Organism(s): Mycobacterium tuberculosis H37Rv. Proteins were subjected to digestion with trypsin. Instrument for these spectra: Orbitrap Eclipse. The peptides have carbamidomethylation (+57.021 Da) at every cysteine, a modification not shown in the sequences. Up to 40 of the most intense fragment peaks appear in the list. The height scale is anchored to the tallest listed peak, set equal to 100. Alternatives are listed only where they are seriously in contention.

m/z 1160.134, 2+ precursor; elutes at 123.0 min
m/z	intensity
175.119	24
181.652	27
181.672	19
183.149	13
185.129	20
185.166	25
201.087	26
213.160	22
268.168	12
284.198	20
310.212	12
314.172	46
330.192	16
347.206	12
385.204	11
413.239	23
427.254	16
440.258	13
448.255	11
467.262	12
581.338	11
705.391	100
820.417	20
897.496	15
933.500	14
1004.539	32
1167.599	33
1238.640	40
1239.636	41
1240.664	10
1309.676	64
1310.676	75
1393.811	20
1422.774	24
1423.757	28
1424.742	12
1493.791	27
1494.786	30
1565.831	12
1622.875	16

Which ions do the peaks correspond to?
175.119: y1
185.129: int. LA
185.166: a2
201.087: int. AE
213.160: b2
284.198: b3
314.172: int. LAE
347.206: y3
413.239: b4
427.254: int. LAEL
448.255: y4
705.391: y7
820.417: y8
897.496: b10
933.500: y9
1004.539: y10
1167.599: y11
1238.640: y12
1239.636: y12 M+1
1309.676: y13
1310.676: y13 M+1
1422.774: y14
1493.791: y15
1494.786: y15 M+1

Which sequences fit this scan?
  VLAELATGAAIAAYALDSGLTATR: 0.99

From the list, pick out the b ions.
b2, b3, b4 and b10.

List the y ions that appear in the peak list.
y1, y3, y4, y7, y8, y9, y10, y11, y12, y13, y14 and y15.

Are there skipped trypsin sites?
Missed cleavages: none.

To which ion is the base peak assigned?
Assignment for m/z 705.391: y7, i.e. the last 7 residues (SGLTATR), charge 1+.